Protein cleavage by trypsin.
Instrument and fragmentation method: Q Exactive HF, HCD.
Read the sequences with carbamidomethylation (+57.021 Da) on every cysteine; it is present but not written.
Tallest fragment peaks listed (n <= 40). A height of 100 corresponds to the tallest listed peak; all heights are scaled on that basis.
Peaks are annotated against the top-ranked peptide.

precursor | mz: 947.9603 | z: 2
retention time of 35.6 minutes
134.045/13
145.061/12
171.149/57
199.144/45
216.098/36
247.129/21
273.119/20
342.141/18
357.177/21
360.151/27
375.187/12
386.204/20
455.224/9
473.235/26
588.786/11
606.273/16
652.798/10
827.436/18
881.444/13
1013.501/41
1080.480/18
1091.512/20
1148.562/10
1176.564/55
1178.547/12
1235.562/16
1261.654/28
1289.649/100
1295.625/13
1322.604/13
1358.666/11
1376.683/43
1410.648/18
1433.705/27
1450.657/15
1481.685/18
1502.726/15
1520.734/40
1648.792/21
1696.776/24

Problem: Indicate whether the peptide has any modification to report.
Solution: The answer is no.

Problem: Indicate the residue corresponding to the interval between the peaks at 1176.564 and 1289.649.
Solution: gap=113.085; residue=leucine or isoleucine (L/I); residue mass=113.084

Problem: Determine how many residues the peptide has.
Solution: Its length is 18 residues.

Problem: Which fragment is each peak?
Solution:
y1: 134.045
y2: 247.129
y3: 375.187
y6: 606.273
y12: 1295.625
y13: 1410.648
y14: 1481.685
y16: 1696.776
b2: 199.144
b8: 827.436
b10: 1013.501
b11: 1176.564
b11(2+): 588.786
b12: 1289.649
b13: 1376.683
b14: 1433.705
b15: 1520.734
b16: 1648.792
b17(2+): 881.444
y3-18: 357.177
b13-18: 1358.666
b15-18: 1502.726
a2: 171.149
a11: 1148.562
a12: 1261.654
internal SG: 145.061
internal SQ: 216.098
internal GSQ: 273.119
internal SGSQ: 360.151
internal VSQA: 386.204

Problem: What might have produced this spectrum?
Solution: VVSQADARGEYLSGSQLD [99%]